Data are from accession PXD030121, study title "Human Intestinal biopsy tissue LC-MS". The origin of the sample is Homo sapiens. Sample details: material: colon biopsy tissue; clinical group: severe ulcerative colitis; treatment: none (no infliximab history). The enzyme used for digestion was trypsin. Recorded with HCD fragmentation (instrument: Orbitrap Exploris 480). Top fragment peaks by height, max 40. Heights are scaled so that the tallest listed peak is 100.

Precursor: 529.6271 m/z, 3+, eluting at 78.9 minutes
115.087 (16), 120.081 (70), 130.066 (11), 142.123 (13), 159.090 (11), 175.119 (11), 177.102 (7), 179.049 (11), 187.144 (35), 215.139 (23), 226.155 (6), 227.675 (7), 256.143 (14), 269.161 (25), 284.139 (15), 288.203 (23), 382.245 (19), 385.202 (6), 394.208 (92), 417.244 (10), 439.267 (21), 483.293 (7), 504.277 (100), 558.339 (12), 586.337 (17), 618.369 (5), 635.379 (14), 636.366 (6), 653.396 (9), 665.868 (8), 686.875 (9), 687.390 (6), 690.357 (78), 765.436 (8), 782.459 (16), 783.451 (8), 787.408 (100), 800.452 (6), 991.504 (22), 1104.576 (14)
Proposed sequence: LTPK[Carbamyl]IGFPWSEIR
Reliability: fairly confident, 90%
Other possibilities: none close
PTMs: carbamylation on K4 | Calculated mass: 1585.8617 Da | Share of listed intensity explained: 86% | Cleavages seen: 10 of 12 | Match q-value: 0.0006
Fragment matches: [(175.12, "y1"), (288.20, "y2"), (417.24, "y3"), (504.28, "y4"), (690.36, "y5"), (787.41, "y6"), (394.21, "y6++"), (991.50, "y8"), (1104.58, "y9"), (686.88, "y11++"), (215.14, "b2"), (483.29, "b4"), (653.40, "b6"), (385.20, "y6-H2O++"), (635.38, "b6-H2O"), (636.37, "b6-NH3"), (782.46, "b7-H2O"), (187.14, "a2"), (256.14, "int(PW-CO)"), (269.16, "int(PK[Carbamyl])"), (284.14, "int(PW)"), (382.25, "int(PK[Carbamyl]I)"), (439.27, "int(PK[Carbamyl]IG)"), (586.34, "int(PK[Carbamyl]IGF)"), (120.08, "immonium F"), (159.09, "immonium W")]